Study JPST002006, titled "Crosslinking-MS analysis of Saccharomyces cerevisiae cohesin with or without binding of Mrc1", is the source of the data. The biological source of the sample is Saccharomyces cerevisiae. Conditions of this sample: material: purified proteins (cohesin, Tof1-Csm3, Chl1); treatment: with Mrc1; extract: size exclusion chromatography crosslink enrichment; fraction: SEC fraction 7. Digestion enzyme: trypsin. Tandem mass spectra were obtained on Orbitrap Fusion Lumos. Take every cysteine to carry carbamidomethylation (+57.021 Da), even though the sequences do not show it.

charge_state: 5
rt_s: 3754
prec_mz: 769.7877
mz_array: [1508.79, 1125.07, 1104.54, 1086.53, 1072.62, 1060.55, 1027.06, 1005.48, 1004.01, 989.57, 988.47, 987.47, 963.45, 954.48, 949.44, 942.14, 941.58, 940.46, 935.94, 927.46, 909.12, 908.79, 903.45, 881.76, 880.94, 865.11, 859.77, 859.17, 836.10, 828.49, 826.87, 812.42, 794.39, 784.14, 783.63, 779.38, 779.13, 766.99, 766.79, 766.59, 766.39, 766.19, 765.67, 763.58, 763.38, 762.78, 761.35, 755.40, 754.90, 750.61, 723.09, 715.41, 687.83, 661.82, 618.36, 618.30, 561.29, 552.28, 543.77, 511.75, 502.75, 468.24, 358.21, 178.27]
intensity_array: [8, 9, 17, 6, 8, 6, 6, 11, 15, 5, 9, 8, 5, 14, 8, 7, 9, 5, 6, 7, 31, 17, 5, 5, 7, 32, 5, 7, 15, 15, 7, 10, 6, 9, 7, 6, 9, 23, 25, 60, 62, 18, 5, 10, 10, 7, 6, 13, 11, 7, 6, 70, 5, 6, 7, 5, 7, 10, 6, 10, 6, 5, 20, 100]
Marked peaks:
715.41	y7
766.39	prec-NH3^5+
766.59	prec-NH3^5+ M+1
865.11	y24^3+
909.12	y25^3+ M+1
766.79	prec-NH3^5+ M+2
766.99	prec-NH3^5+ M+3
358.21	y7^2+
766.19	prec-H2O^5+
1104.54	b12-NH3
908.79	y25^3+
828.49	y8
836.10	y23^3+
1004.01	y18^2+
954.48	y17^2+
755.40	y14^2+ M+1
754.90	y14^2+
1005.48	b11-NH3
552.28	b12-H2O^2+
511.75	b11^2+
812.42	y15^2+
941.58	y9
1125.07	y20^2+
1072.62	y10
1508.79	y14
880.94	y16^2+
561.29	b12^2+
618.36	y6
502.75	b11-H2O^2+
1060.55	y19^2+
468.24	b10^2+
Potential peptides: {"QGLIHQGSGGSVMSASVEIVFHDPDHSMILPSGVLSR": "90%"}
Error: -0.4 ppm
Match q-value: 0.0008
Source protein: Structural maintenance of chromosomes protein 3 (SMC3, P47037)
Protein positions: 62-98
Stretches of unproven order: Q1-G10, A15-V17, P24-S27, S32-R37